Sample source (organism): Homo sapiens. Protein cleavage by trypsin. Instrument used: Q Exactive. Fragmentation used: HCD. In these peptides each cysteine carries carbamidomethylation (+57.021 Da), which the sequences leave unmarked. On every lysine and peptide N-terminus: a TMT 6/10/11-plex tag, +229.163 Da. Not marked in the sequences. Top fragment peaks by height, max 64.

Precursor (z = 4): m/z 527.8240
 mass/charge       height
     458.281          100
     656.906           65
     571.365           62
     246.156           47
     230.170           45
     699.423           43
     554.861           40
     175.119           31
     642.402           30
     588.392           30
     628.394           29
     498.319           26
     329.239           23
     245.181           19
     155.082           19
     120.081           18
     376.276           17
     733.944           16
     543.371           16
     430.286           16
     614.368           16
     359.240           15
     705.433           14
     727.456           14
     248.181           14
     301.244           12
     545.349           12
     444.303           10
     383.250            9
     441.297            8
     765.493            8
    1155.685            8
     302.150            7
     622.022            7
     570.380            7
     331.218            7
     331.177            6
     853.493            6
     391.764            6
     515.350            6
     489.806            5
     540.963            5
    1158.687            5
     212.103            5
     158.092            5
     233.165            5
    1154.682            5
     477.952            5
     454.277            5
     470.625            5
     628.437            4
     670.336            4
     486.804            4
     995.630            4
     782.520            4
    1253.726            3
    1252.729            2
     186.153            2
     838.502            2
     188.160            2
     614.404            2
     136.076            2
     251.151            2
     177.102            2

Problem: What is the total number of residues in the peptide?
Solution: Peptide length = 15 residues.

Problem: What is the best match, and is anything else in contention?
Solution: VEIAGPGFINVHLRK (99%)

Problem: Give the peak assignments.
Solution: 376.276 y1, 782.520 y4, 391.764 y4^2, 441.297 y5^2, 995.630 y6, 498.319 y6^2, 554.861 y7^2, 628.394 y8^2, 656.906 y9^2, 705.433 y10^2, 470.625 y10^3, 733.944 y11^2, 329.239 b1, 458.281 b2, 571.365 b3, 642.402 b4, 699.423 b5, 853.493 b7, 515.350 y2-NH3, 628.437 y3-NH3, 765.493 y4-NH3, 383.250 y4-NH3^2, 489.806 y6-NH3^2, 301.244 a1, 430.286 a2, 543.371 a3, 614.404 a4, 155.082 int. GP, 212.103 int. GPG, 251.151 int. HL, 302.150 int. PGF, 120.081 immonium F, 230.170 whole tag

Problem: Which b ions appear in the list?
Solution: b1, b2, b3, b4, b5 and b7.

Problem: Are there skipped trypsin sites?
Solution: Cleavage did not occur after R14; the total is 1.

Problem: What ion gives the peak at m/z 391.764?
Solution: Assignment for m/z 391.764: y4^2, i.e. the last 4 residues (HLRK), charge 2+.

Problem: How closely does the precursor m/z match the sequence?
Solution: The calculated m/z is 527.8241, so the error is -0.1 ppm.